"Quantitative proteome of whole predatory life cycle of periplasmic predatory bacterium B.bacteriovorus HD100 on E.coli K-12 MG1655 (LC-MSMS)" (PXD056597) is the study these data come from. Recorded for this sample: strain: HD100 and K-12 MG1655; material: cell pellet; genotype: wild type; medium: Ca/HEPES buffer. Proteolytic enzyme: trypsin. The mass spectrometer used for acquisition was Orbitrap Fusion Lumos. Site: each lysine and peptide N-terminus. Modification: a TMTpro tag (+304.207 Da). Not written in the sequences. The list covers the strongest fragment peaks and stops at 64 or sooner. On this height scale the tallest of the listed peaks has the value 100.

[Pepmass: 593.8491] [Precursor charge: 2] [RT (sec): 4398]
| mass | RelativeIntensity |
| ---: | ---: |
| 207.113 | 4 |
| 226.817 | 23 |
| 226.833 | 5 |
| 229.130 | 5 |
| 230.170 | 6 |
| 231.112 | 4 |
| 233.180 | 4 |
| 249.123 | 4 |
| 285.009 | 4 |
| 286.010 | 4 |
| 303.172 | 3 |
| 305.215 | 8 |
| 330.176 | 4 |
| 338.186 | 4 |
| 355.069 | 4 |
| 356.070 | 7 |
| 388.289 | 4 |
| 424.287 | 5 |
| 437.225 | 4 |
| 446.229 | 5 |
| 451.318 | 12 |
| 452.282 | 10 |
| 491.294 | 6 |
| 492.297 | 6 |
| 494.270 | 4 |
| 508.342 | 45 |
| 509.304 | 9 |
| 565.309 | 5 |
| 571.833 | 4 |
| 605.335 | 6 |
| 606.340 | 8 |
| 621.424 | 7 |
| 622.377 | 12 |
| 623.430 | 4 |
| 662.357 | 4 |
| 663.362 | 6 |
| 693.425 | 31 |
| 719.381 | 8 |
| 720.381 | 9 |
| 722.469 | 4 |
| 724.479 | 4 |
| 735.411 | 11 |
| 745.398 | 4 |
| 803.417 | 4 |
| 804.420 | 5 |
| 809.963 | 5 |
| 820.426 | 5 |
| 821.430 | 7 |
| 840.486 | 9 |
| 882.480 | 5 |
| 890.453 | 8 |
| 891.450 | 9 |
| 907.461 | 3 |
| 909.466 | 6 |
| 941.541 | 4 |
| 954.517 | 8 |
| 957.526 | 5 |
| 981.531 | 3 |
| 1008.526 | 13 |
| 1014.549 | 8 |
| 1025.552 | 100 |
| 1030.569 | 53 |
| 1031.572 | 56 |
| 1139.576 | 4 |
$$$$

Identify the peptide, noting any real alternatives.
FGIAFTAR [99%]

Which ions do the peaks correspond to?
693.425,b(4)
735.411,y(7)
452.282,b(1)
840.486,b(5)
509.304,b(2)
305.215,whole tag
491.294,b(2)-18
424.287,a(1)
565.309,y(5)
229.130,y(2)-17
330.176,y(3)-17
941.541,b(6)
494.270,y(4)

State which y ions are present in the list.
y4, y5 and y7.

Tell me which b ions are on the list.
b1, b2, b4, b5 and b6.